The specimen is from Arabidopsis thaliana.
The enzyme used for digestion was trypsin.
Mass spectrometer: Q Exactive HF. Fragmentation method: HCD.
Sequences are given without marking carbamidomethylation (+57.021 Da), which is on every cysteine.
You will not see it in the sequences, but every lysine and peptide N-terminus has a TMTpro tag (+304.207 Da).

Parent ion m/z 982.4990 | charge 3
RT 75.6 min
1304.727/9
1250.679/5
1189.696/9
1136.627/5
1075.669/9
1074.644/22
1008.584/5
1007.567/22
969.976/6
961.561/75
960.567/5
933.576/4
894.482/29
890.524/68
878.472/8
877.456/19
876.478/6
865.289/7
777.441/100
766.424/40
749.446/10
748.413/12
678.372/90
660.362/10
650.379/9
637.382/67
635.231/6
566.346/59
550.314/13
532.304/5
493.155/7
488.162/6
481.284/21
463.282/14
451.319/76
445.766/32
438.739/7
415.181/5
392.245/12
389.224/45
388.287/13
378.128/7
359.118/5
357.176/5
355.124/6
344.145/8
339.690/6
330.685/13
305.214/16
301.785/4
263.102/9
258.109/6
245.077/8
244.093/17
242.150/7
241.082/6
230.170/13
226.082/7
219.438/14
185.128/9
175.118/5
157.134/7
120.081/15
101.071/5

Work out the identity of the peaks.
451.32 y1; 566.35 y2; 637.38 y3; 766.42 y4; 894.48 y5; 1007.57 y6; 392.25 b1; 463.28 b2; 550.31 b3; 678.37 b4; 777.44 b5; 890.52 b6; 961.56 b7; 1074.64 b8; 748.41 y4-H2O; 876.48 y5-H2O; 877.46 y5-NH3; 438.74 y5-H2O^2; 532.30 b3-H2O; 660.36 b4-H2O; 650.38 a4; 749.45 a5; 157.13 int LA-CO; 185.13 int LA; 226.08 int EN-H2O; 242.15 int LQ; 244.09 int EN; 245.08 int DE; 258.11 int QE; 263.10 int DF; 344.15 int IDD; 357.18 int NEL; 359.12 int DEN; 378.13 int DDF; 415.18 int AIDD; 488.16 int DENE; 493.16 int DDFD; 101.07 immonium Q; 120.08 immonium F; 305.21 cleaved tag

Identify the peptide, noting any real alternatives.
SASQVLAIDDFDENELQEADK
How sure: 0.99

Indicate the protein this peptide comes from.
Cell division cycle 5-like protein (CDC5, P92948), residues 615 to 635 (not unique: other genes encoding it, 1).